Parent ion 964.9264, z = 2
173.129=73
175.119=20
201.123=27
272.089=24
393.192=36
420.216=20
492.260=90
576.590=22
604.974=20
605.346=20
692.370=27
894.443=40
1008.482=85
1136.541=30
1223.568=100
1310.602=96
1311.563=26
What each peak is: 175.119 -> y1; 393.192 -> y3; 492.260 -> y4; 605.346 -> y5; 692.370 -> y6; 894.443 -> y8; 1008.482 -> y9; 1136.541 -> y10; 1223.568 -> y11; 1310.602 -> y12; 201.123 -> b2; 173.129 -> a2
Best match: SLSSDESSQNSDSIVMSR
Reliability: 0.99
Intensity explained: 85%; Backbone bonds with an ion: 11 of 17; Organism: Trichoplusia ni; Observed mass: 1927.838 Da

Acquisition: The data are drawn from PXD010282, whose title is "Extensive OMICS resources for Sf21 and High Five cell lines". The study covers Spodoptera frugiperda and Trichoplusia ni. Sample details: strain: High Five; material: cells; extract: tryptic peptides, high pH reversed-phase prefractionated; method: MaxQuant Andromeda peak list, HCD FTMS. Protease used: trypsin. Peaks come from MaxQuant's processed lists, in which most multiply charged fragments are given as 1+.